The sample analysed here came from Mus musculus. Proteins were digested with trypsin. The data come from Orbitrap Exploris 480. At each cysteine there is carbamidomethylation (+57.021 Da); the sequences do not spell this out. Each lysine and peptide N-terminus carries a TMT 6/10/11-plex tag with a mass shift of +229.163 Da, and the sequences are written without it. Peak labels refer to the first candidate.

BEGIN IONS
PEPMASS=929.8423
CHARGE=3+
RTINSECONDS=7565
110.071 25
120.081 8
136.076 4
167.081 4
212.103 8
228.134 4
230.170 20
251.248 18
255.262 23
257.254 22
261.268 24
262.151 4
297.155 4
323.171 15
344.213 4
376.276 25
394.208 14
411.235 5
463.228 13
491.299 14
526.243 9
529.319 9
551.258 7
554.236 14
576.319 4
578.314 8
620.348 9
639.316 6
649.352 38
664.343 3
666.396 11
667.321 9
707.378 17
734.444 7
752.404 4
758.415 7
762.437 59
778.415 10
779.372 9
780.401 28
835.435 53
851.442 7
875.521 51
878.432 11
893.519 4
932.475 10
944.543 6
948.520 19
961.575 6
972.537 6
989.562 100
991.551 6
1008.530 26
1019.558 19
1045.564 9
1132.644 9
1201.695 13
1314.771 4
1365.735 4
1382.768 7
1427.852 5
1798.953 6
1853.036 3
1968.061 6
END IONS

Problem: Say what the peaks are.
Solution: 120.081 is imm F | 212.103 is int. NP | 228.134 is int. IN | 230.170 is whole tag | 297.155 is int. PQA | 323.171 is int. PPQ | 344.213 is b1 | 376.276 is y1 | 394.208 is int. PPQA | 491.299 is y2 | 554.236 is int. PPQAC | 578.314 is b3 | 620.348 is y3 | 649.352 is b4 | 667.321 is int. PPQACI | 707.378 is y4 | 734.444 is a5 | 762.437 is b5 | 778.415 is y5 | 835.435 is y6 | 875.521 is b6 | 948.520 is y7 | 972.537 is b7-NH3 | 989.562 is b7 | 1019.558 is y8 | 1132.644 is y9 | 1365.735 is b11-NH3 | 1382.768 is b11 | 1798.953 is y15

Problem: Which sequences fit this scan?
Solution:
1. NFSAIINPPQACILAIGASEDK (confidence 99%)

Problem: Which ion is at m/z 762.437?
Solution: The peak at m/z 762.437 is the ion b5, which here means the first 5 residues (NFSAI), charge 1+.

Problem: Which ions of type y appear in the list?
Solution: y1, y2, y3, y4, y5, y6, y7, y8, y9 and y15.

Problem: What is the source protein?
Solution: Dihydrolipoyllysine-residue acetyltransferase component of pyruvate dehydrogenase complex, mitochondrial (Dlat, Q8BMF4), residues 570 to 591.